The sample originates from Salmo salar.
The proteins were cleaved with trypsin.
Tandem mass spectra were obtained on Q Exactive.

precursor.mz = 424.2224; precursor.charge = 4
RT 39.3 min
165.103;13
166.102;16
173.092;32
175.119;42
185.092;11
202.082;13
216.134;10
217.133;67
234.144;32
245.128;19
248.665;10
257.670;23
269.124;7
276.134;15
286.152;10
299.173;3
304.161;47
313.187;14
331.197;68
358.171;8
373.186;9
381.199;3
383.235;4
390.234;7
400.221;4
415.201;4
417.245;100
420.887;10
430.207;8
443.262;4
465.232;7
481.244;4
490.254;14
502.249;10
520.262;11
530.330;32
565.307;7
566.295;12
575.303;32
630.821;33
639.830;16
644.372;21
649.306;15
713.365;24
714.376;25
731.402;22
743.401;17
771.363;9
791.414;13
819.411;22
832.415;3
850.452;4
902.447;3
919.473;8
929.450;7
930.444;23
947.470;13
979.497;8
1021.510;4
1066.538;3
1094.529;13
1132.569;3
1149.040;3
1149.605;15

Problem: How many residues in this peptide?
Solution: Length: 15 residues.

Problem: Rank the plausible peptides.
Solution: {"ATPFQGLEERPHPSK": "99%"}

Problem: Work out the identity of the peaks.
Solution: 166.102 (y3++), 173.092 (b2), 216.134 (y2-H2O), 234.144 (y2), 299.173 (int. QGL), 313.187 (y3-H2O), 331.197 (y3), 373.186 (int. PFQ), 381.199 (y13++++), 430.207 (int. PFQG), 481.244 (y8-H2O++), 490.254 (y8++), 520.262 (int. ERPH), 565.307 (y5), 566.295 (y10-H2O++), 575.303 (y10++), 630.821 (y11-NH3++), 850.452 (y7), 979.497 (y8), 1132.569 (y10-NH3), 1149.605 (y10)